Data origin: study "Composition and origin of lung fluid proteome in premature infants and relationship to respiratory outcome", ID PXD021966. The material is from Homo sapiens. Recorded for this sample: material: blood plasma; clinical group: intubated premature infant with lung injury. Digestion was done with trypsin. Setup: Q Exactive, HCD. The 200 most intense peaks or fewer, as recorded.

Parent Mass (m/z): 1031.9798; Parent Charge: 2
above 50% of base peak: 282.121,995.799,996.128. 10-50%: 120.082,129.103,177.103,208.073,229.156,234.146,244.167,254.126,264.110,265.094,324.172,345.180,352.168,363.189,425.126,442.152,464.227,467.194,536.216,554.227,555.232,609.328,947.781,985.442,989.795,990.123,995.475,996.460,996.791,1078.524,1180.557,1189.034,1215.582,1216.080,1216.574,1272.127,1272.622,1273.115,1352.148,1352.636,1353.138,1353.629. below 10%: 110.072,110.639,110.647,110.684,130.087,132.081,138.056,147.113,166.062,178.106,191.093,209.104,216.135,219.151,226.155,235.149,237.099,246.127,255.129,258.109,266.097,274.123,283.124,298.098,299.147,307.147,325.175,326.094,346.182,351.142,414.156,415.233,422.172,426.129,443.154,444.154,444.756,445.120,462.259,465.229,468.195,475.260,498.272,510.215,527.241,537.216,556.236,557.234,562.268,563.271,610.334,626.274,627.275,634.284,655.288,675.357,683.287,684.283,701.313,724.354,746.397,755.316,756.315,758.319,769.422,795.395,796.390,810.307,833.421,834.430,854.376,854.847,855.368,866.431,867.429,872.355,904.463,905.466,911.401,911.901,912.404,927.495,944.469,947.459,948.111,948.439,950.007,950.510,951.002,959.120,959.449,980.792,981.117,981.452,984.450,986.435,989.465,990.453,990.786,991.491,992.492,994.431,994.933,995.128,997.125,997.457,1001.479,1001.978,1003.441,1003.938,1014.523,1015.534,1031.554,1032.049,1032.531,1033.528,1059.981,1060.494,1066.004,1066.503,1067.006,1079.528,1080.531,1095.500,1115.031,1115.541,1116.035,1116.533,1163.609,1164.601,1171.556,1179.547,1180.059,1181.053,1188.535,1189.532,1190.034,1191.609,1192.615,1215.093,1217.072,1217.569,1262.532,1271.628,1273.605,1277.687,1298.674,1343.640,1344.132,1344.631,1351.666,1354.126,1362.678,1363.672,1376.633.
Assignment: [Carbamidomethyl]-FFDSFGNLSSASAIM[Oxidation]GNPK
Estimated probability: 75%
Peak annotations: immonium F = 120.082; y1-H2O = 129.103; y1-NH3 = 130.087; y1 = 147.113; a1 = 177.103; a1 isotope = 178.106; y2-H2O = 226.155; y2 = 244.167; a2 = 324.172; a2 isotope = 325.175; b2 = 352.168; y4 = 415.233; b3 = 467.194; b3 isotope = 468.195; y5-CH4SO = 498.272; b4-H2O = 536.216; b4-H2O isotope = 537.216; b4 = 554.227; y5 = 562.268; y5 isotope = 563.271; y6 = 675.357; b5-H2O = 683.287; b6 = 758.319; y8-CH4SO = 769.422; y8 = 833.421; y8 isotope = 834.430; b7 = 872.355; y9 = 904.463; y9 isotope = 905.466; y10-CH4SO = 927.495; b8 = 985.442; y10 = 991.491; y10 isotope = 992.492; y11-CH4SO = 1014.523; y11-CH4SO isotope = 1015.534; y11 = 1078.524; y11 isotope = 1079.528; y11 2nd isotope = 1080.531; y12 = 1191.609; y12 isotope = 1192.615; y14-CH4SO = 1298.674; y14 = 1362.678; y14 isotope = 1363.672